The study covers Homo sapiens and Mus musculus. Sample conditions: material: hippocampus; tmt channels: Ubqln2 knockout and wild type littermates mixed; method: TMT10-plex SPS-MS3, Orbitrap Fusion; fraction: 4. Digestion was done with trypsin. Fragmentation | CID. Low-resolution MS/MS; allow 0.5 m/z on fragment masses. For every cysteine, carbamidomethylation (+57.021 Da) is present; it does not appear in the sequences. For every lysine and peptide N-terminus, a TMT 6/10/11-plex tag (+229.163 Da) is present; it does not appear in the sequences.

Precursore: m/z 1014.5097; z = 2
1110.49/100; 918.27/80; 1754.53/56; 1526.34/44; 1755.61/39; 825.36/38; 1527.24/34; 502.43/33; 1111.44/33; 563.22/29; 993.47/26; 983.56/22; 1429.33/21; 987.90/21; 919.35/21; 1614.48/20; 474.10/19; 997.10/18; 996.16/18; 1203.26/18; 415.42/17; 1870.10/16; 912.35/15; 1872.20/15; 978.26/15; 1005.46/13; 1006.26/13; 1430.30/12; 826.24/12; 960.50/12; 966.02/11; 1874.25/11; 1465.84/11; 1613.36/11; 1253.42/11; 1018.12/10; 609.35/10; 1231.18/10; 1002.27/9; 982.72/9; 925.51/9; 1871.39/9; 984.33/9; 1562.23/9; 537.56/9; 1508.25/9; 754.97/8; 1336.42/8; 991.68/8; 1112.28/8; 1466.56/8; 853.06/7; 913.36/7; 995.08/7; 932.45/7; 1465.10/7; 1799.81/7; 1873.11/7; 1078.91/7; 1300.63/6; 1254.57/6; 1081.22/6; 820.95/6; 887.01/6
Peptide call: GQSPPESVVPEESSDVR - 0.99
Monoisotopic mass: 2027.0010 Da | Error: +1.9 ppm | Matched intensity: 61% | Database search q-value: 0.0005 | Protein: Serine/threonine-protein kinase LMTK2 (Lmtk2, Q3TYD6) | Protein's organism: Mus musculus | Residues whose order the peaks leave open: G1-S3, P5-E6, P10-E11, S13-D15, V16-R17
Fragment assignments: 1110.49 -> b9 | 918.27 -> y8 | 1754.53 -> b15 | 1526.34 -> y14 | 1755.61 -> b15 iso1 | 825.36 -> b6 | 1527.24 -> y14 iso1 | 502.43 -> b3 | 1111.44 -> b9 iso1 | 563.22 -> y5 | 993.47 -> b8-18 | 1429.33 -> y13 | 919.35 -> y8 iso1 | 474.10 -> a3 | 1203.26 -> y11 | 912.35 -> b7 | 1005.46 -> precursor-18(2+) | 1430.30 -> y13 iso1 | 826.24 -> b6 iso1 | 1465.84 -> b12 | 754.97 -> y14-18(2+) | 1336.42 -> b11 | 913.36 -> b7 iso1